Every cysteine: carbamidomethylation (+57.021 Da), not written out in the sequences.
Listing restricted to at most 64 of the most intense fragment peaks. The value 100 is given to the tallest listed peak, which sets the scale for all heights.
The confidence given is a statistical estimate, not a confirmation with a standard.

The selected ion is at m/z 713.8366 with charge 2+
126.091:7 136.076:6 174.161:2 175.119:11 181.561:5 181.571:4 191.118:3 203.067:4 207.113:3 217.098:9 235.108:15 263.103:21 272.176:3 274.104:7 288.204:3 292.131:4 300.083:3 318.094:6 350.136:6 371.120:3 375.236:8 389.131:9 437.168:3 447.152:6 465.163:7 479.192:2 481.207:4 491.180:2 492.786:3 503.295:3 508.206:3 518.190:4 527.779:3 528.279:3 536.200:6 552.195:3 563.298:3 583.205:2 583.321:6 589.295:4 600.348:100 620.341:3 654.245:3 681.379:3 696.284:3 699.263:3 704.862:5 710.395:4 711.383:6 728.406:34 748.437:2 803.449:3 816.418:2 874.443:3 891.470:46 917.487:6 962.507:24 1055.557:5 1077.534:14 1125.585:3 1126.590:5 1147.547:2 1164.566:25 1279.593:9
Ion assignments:
- 136.076: imm. Y
- 175.119: y1+
- 203.067: internal DS
- 235.108: a2+
- 263.103: b2+
- 274.104: internal SDA
- 288.204: y2+
- 292.131: internal YQ
- 300.083: internal DSD-H2O
- 318.094: internal DSD
- 350.136: b3+
- 375.236: y3+
- 389.131: internal DSDA
- 437.168: a4+
- 447.152: b4-H2O+
- 465.163: b4+
- 503.295: y4+
- 508.206: a5+
- 518.190: b5-H2O+
- 536.200: b5+
- 583.321: y5-NH3+
- 600.348: y5+
- 699.263: b6+
- 710.395: y6-H2O+
- 711.383: y6-NH3+
- 728.406: y6+
- 874.443: y7-NH3+
- 891.470: y7+
- 962.507: y8+
- 1077.534: y9+
- 1147.547: y10-NH3+
- 1164.566: y10+
- 1279.593: y11+
Top hit: FDSDAYQPQSLR
Confidence: almost certain, 99%
Elemental formula: C62H91N17O22 | Mass error: +4.3 ppm | Intensity explained: 79% | Bonds covered: 11 of 11 | Protein's organism: Saccharomyces cerevisiae | Order not shown by the fragments: none

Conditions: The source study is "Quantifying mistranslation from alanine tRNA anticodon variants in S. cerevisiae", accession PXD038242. Organism(s): Saccharomyces cerevisiae. Recorded for this sample: material: cells; medium: medium lacking leucine and uracil. Protease for the digest: trypsin. The instrument in this experiment was Orbitrap Eclipse; ions were fragmented by HCD.